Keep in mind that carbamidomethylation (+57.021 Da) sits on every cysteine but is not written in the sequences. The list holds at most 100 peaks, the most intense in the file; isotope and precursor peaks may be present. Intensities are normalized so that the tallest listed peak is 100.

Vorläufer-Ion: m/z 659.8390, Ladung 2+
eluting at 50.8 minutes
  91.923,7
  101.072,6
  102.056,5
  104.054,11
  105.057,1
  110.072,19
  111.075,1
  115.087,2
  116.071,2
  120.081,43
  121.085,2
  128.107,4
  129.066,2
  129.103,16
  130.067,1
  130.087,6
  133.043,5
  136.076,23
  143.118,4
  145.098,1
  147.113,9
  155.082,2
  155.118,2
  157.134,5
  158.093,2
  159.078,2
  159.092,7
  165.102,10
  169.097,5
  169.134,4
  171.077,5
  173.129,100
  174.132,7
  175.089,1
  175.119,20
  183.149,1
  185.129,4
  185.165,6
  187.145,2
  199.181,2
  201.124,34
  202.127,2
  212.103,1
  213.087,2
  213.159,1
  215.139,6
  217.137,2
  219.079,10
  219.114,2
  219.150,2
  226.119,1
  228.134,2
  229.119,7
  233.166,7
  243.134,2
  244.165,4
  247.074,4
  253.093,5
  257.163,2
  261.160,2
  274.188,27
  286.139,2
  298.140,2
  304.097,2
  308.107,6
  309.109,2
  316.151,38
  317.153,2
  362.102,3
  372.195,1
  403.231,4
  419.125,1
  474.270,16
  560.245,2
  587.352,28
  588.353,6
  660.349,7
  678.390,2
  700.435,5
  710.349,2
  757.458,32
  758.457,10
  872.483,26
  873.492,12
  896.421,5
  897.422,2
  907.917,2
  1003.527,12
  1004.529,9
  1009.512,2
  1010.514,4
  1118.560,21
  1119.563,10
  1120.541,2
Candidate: SLDMDGIIAEVR
Chance of being right: 0.99
Alternative assignments: n/a
Calculated monoisotopic mass: 1317.6599 Da | Error: +2.7 ppm | Intensity explained: 63% | Cleavages seen: 10 of 11 | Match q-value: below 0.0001 | Organism: Mus musculus
Matched peaks: immonium E at 102.056; immonium M at 104.054; immonium M M+1 at 105.057; IA-CO internal at 157.134; y1-NH3 at 158.093; a2 at 173.129; a2 M+1 at 174.132; y1 at 175.119; IA internal at 185.129; b2 at 201.124; b2 M+1 at 202.127; DM-CO internal at 219.079; LD internal at 229.119; DM internal at 247.074; y2-NH3 at 257.163; y2 at 274.188; DGI internal at 286.139; b3-H2O at 298.140; MDG internal at 304.097; b3 at 316.151; b3 M+1 at 317.153; DMD internal at 362.102; y3 at 403.231; DMDG internal at 419.125; y4 at 474.270; y5 at 587.352; y5 M+1 at 588.353; y6 at 700.435; y7 at 757.458; y7 M+1 at 758.457; y8 at 872.483; y8 M+1 at 873.492; y9 at 1003.527; y9 M+1 at 1004.529; y10 at 1118.560; y10 M+1 at 1119.563

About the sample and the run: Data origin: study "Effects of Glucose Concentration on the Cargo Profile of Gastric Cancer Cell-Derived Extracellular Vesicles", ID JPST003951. Material from Mus musculus was analysed. Recorded for this sample: strain: GAN-KP gastric cancer cells; material: extracellular vesicles from conditioned medium. Proteins were digested with trypsin. For these measurements the instrument was Q Exactive.